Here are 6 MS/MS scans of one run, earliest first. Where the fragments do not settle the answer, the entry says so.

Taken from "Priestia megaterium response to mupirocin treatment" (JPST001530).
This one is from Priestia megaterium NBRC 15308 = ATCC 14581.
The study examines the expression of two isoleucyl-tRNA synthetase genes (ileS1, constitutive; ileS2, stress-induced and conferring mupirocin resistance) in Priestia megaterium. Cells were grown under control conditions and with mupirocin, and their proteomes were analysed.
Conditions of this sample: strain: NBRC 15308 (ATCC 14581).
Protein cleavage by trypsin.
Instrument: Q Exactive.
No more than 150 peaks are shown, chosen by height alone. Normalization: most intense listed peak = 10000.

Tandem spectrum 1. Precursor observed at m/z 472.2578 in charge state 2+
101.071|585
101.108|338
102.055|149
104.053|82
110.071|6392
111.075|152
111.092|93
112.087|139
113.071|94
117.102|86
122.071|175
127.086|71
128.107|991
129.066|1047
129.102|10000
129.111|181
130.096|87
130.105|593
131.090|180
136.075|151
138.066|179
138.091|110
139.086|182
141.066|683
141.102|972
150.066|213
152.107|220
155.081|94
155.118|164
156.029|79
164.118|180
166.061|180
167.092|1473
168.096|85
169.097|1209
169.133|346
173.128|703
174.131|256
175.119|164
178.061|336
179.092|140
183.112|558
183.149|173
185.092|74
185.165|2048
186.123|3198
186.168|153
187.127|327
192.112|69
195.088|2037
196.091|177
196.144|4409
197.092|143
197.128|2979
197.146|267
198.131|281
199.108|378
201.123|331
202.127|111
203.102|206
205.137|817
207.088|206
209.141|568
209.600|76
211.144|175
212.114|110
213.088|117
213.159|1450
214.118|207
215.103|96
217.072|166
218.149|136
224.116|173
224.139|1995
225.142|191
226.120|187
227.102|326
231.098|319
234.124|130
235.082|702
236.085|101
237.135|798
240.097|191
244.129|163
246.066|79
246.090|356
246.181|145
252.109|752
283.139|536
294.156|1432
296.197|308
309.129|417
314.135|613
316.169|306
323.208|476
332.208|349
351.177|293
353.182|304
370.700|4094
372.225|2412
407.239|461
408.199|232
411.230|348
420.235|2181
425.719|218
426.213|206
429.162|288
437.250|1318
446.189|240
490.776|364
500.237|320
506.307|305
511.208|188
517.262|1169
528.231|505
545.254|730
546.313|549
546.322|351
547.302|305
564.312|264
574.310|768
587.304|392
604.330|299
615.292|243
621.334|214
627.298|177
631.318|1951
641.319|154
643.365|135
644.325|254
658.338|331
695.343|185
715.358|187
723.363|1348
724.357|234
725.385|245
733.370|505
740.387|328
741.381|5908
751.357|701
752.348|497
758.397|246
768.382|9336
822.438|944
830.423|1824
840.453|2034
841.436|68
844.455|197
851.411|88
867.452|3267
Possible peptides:
- LPEQETVK - 45%
Measured neutral mass: 942.501 Da
Peak labels:
- 101.07: immonium Q
- 101.11: immonium K
- 102.06: immonium E
- 129.10: y1-H2O+
- 130.11: y1-H2O+ iso1
- 183.15: a2+
- 211.14: b2+
- 246.18: y2+
- 294.16: y5-NH3++
- 587.30: y5-NH3+
- 604.33: y5+
- 715.36: y6-H2O+
- 733.37: y6+
- 830.42: y7+

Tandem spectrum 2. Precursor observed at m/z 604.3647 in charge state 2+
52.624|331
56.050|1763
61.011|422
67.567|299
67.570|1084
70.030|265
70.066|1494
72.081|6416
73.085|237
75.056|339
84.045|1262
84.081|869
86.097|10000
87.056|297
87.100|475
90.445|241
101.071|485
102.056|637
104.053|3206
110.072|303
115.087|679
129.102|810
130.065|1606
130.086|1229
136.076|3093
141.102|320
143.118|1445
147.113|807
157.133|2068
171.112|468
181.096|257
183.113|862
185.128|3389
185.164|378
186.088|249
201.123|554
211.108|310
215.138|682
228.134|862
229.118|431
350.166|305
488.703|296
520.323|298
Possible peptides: no confident match
Measured neutral mass: 1206.715 Da

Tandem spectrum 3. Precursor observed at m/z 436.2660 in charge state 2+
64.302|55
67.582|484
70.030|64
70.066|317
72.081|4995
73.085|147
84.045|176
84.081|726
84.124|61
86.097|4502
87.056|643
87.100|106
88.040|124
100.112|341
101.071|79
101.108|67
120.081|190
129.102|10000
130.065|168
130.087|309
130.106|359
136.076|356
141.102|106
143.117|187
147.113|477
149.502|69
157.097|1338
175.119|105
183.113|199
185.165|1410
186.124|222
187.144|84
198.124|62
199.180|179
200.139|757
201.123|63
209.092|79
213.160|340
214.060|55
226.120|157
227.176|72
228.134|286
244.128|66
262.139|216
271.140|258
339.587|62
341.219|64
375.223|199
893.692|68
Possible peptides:
- GVNILIDK - 40%
Measured neutral mass: 870.517 Da
Peak labels:
- 72.08: immonium V
- 73.09: immonium V iso1
- 84.08: immonium K-NH3
- 86.10: immonium L/I
- 87.06: immonium N
- 87.10: immonium L/I iso1
- 88.04: immonium D
- 101.11: immonium K
- 129.10: a2+
- 130.09: y1-NH3+
- 130.11: a2+ iso1
- 147.11: y1+
- 157.10: b2+
- 199.18: int IL-CO
- 200.14: int NI-CO
- 227.18: int IL
- 228.13: int NI
- 244.13: y2-H2O+
- 262.14: y2+
- 271.14: b3+
- 341.22: int NIL
- 375.22: y3+

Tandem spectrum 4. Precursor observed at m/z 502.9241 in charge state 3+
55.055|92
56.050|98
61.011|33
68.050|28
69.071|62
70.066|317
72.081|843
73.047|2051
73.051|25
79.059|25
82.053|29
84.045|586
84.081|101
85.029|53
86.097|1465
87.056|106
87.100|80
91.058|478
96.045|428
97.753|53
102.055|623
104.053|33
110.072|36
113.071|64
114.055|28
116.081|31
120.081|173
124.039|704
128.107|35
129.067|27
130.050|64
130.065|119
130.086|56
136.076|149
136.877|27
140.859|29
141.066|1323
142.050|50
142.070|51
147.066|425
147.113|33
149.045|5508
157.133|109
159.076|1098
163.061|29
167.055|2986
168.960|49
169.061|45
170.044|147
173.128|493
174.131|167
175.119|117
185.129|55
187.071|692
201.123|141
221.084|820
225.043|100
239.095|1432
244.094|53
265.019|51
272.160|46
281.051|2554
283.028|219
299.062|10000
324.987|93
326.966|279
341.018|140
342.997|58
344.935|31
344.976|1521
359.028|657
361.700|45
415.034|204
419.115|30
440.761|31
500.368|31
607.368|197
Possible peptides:
- GEGELALDDYIRR - 35%
Measured neutral mass: 1505.750 Da
Peak labels:
- 84.05: immonium E-H2O
- 86.10: immonium L/I
- 87.10: immonium L/I iso1
- 102.06: immonium E
- 136.08: immonium Y
- 159.08: a2+
- 169.06: b2-H2O+
- 175.12: y1+
- 187.07: b2+
- 244.09: b3+
- 361.70: y5++
- 607.37: y4+

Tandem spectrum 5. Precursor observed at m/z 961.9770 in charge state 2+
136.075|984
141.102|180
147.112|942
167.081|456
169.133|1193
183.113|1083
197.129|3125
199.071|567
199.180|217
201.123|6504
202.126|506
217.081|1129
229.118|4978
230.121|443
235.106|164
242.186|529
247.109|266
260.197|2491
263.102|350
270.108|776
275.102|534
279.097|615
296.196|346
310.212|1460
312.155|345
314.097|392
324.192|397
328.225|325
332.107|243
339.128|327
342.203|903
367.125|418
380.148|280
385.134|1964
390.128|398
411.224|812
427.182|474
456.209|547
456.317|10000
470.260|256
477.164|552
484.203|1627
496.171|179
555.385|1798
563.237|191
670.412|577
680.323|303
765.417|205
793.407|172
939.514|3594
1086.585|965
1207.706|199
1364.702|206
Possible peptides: unknown
Measured neutral mass: 1921.939 Da

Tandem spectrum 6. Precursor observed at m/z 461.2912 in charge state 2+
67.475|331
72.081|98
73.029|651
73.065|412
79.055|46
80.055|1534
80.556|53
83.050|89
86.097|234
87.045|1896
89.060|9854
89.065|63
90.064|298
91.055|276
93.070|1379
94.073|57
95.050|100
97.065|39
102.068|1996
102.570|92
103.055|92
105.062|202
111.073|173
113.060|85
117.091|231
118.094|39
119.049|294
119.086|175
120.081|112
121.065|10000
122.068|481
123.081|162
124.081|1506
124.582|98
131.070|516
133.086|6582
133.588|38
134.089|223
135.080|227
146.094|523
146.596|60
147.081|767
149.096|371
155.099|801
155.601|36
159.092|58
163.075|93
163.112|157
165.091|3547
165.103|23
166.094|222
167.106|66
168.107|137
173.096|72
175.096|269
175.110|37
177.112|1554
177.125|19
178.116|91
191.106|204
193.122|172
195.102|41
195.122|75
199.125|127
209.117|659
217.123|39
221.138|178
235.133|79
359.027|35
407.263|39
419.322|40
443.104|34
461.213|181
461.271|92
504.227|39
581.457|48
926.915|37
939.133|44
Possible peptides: none found
Measured neutral mass: 920.568 Da